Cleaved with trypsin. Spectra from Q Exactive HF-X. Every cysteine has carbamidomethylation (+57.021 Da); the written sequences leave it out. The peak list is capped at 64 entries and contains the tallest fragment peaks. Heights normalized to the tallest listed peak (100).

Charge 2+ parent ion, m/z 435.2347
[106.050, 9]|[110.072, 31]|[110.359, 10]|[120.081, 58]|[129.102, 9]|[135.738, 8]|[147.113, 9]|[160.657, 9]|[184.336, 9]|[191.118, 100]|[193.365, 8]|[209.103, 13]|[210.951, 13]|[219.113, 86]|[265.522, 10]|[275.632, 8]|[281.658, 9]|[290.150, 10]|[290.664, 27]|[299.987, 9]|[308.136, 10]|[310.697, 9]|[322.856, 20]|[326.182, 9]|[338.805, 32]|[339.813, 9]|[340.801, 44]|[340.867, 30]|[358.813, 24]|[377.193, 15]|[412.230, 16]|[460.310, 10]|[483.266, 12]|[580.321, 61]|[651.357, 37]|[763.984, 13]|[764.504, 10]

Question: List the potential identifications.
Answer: AFAPAHAGK
Certainty: almost certain, 99%

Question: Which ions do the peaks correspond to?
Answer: 147.11 [y(1)], 412.23 [y(4)], 483.27 [y(5)], 580.32 [y(6)], 290.66 [y(6)++], 651.36 [y(7)], 326.18 [y(7)++], 219.11 [b(2)], 290.15 [b(3)], 129.10 [y(1)-H2O], 191.12 [a(2)], 209.10 [internal-AH], 377.19 [internal-APAH], 110.07 [imm. H], 120.08 [imm. F]

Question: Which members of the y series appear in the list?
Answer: y1, y4, y5, y6 and y7.